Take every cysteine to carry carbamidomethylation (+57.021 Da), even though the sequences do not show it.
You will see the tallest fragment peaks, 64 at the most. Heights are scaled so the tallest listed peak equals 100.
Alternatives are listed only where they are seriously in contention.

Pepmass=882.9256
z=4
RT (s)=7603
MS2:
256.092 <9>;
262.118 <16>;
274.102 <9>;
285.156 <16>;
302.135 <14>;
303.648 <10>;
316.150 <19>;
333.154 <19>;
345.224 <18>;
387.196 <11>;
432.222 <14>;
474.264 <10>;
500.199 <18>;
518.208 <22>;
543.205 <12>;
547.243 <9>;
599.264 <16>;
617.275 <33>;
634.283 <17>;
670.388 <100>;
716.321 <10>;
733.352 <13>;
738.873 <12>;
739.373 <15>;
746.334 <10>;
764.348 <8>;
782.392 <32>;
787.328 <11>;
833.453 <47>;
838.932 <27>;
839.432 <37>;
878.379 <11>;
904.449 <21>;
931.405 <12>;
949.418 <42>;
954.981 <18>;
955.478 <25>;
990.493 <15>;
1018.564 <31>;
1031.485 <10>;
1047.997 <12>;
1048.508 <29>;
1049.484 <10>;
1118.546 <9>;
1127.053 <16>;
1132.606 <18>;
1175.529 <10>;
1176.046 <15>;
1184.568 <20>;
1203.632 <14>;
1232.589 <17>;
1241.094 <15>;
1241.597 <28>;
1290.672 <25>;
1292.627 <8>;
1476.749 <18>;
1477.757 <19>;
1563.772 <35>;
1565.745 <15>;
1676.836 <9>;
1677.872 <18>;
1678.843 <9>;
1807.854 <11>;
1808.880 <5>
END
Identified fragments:
- y3, 345.224
- y4, 474.264
- y6, 670.388
- y7, 833.453
- y9, 1018.564
- y10, 1132.606
- y11, 1203.632
- y12, 1290.672
- y14, 1476.749
- y14++, 738.873
- y15, 1563.772
- y15++, 782.392
- y16, 1676.836
- y16++, 838.932
- y17++, 904.449
- y18++, 954.981
- y19++, 990.493
- y20++, 1047.997
- y22++, 1127.053
- y23++, 1184.568
- y24++, 1241.094
- b3, 316.150
- b5, 518.208
- b6, 617.275
- b7, 764.348
- b8, 878.379
- b9, 949.418
- b10, 1048.508
- y22-NH3++, 1118.546
- y23-H2O++, 1175.529
- y23-NH3++, 1176.046
- y24-NH3++, 1232.589
- b5-H2O, 500.199
- b6-H2O, 599.264
- b7-H2O, 746.334
- b9-H2O, 931.405
- internal-DGT-H2O, 256.092
- internal-FN, 262.118
- internal-DGT, 274.102
- internal-NAV, 285.156
- internal-VSD, 302.135
- internal-FNA, 333.154
- internal-VFNA, 432.222
- y14++ M+1, 739.373
- y16++ M+1, 839.432
- y18++ M+1, 955.478
- y24++ M+1, 1241.597
- y14 M+1, 1477.757
Potential peptides:
1) SEVSDVFNAVIDGTDATMLSGESANGKYPVEAVR: almost certain, 99%
PTMs: none
Formula: C150H238N40O56S
Monoisotopic mass: 3527.6726 Da
From protein: Pyruvate kinase (pyk, A0AAX1K3G1)
Location: 321-354
Species: Streptococcus mutans
Observed mass: 3527.673 Da

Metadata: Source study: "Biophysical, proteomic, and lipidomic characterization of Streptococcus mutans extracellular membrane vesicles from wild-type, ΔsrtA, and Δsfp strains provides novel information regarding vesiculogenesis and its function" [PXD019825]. Taxon: Streptococcus mutans serotype C. The sample: material: cytoplasmic membrane; medium: Terleckyj defined medium; genotype: sfp deletion. Enzyme used for proteolysis: trypsin. Instrument used: Q Exactive HF.